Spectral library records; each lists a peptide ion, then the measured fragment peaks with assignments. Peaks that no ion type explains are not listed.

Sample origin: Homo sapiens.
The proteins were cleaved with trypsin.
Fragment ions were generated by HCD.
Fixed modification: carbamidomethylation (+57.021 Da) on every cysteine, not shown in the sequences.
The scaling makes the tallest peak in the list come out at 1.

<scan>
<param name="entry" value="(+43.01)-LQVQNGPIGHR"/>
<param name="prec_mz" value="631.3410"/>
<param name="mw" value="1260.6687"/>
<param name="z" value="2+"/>
<ions>
  <ion mz="1105.588" intensity="0.05" annotation="y10"/>
  <ion mz="977.523" intensity="0.73" annotation="y9"/>
  <ion mz="960.491" intensity="0.12" annotation="y9-17"/>
  <ion mz="878.458" intensity="1.00" annotation="y8"/>
  <ion mz="861.431" intensity="0.26" annotation="y8-17"/>
  <ion mz="750.398" intensity="0.74" annotation="y7"/>
  <ion mz="733.375" intensity="0.04" annotation="y7-17"/>
  <ion mz="683.345" intensity="0.04" annotation="b6"/>
  <ion mz="636.356" intensity="0.52" annotation="y6"/>
  <ion mz="622.827" intensity="0.12" annotation="parent-17^2"/>
  <ion mz="579.337" intensity="0.19" annotation="y5"/>
  <ion mz="553.295" intensity="0.10" annotation="y10^2"/>
  <ion mz="544.789" intensity="0.15" annotation="y10-17^2"/>
  <ion mz="544.289" intensity="0.13" annotation="b10^2"/>
  <ion mz="489.268" intensity="0.12" annotation="y9^2"/>
  <ion mz="439.731" intensity="0.05" annotation="y8^2"/>
  <ion mz="431.722" intensity="0.09" annotation="y8-17^2+i"/>
  <ion mz="431.219" intensity="0.09" annotation="y8-17^2"/>
  <ion mz="384.224" intensity="0.15" annotation="b3"/>
  <ion mz="369.199" intensity="0.37" annotation="y3"/>
  <ion mz="312.176" intensity="0.05" annotation="y2"/>
  <ion mz="285.155" intensity="0.73" annotation="b2"/>
  <ion mz="268.129" intensity="0.11" annotation="b2-17"/>
  <ion mz="257.160" intensity="0.03" annotation="a2"/>
  <ion mz="228.135" intensity="0.13" annotation="int QV"/>
  <ion mz="200.139" intensity="0.09" annotation="int QV-28"/>
  <ion mz="175.118" intensity="0.23" annotation="y1"/>
  <ion mz="157.097" intensity="0.20" annotation="b1"/>
  <ion mz="129.102" intensity="0.21" annotation="a1"/>
</ions>
</scan>
Confidence in the match: 0.99

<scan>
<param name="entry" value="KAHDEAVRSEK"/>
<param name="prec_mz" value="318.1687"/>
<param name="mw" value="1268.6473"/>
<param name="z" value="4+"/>
<ions>
  <ion mz="689.395" intensity="0.11" annotation="y6"/>
  <ion mz="618.359" intensity="0.07" annotation="y5"/>
  <ion mz="535.764" intensity="0.04" annotation="y9^2"/>
  <ion mz="519.289" intensity="0.09" annotation="y4"/>
  <ion mz="467.235" intensity="0.26" annotation="y8^2"/>
  <ion mz="435.199" intensity="0.11" annotation="b4-17"/>
  <ion mz="409.722" intensity="0.10" annotation="y7^2"/>
  <ion mz="400.717" intensity="0.11" annotation="y7-18^2"/>
  <ion mz="381.192" intensity="0.47" annotation="y10^3"/>
  <ion mz="357.513" intensity="0.32" annotation="y9^3"/>
  <ion mz="345.201" intensity="0.30" annotation="y6^2"/>
  <ion mz="324.130" intensity="0.11" annotation="int AHD"/>
  <ion mz="320.172" intensity="0.09" annotation="b3-17"/>
  <ion mz="314.164" intensity="0.44" annotation="parent-17^4+i"/>
  <ion mz="313.914" intensity="0.47" annotation="parent-17^4"/>
  <ion mz="309.682" intensity="0.08" annotation="y5^2"/>
  <ion mz="282.625" intensity="0.19" annotation="b5-17^2"/>
  <ion mz="160.590" intensity="0.18" annotation="b3-17^2"/>
  <ion mz="147.113" intensity="0.27" annotation="y1"/>
  <ion mz="130.086" intensity="0.39" annotation="y1-17"/>
  <ion mz="129.102" intensity="1.00" annotation="y1-18"/>
  <ion mz="110.072" intensity="0.77" annotation="imm H"/>
  <ion mz="102.055" intensity="0.31" annotation="imm E"/>
</ions>
</scan>
Confidence in the match: 0.99